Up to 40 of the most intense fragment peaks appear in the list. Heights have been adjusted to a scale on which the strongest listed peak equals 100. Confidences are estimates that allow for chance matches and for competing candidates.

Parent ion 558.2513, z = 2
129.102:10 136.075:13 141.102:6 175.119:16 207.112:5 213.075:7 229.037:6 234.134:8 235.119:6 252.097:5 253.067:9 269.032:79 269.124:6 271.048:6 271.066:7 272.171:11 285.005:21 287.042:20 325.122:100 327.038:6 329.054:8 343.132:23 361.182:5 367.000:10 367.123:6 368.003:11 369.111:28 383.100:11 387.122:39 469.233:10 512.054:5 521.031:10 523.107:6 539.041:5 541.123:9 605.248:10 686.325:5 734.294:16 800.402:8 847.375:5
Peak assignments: {"175.12": "y1", "252.10": "b3-NH3", "269.12": "b3", "361.18": "y3", "605.25": "y5", "734.29": "y6", "847.38": "y7"}
Rank 1: NGPLEEDGER
Reliability: 90%
Calculated monoisotopic mass: 1114.4891 Da | Precursor error: -0.9 ppm | Cleavages seen: 5 of 9 | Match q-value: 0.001 | Order not shown by the fragments: N1-P3, E6-D7, G8-E9

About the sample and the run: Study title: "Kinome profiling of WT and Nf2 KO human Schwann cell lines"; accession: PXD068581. The sample under study is from Homo sapiens. Kinome profiling of an immortalized human Schwann cell line (02.3 2lambda) comparing a control line with three NF2 knockout clones generated by CRISPR-Cas9, to find kinases altered by NF2 loss in schwannoma models. Kinases were enriched by multiplexed inhibitor beads and measured by LC-MS/MS. Conditions of this sample: strain: hTERT ipn02.3 2lambda Schwann cell line; material: cultured Schwann cells; genotype: NF2 knockout; clone: NF2 knockout clone 3; medium: DMEM with 10% fetal bovine serum; extract: multiplexed kinase inhibitor bead (MIB) enrichment. enzyme=trypsin. Mass spectrometer Q Exactive HF, fragmentation HCD.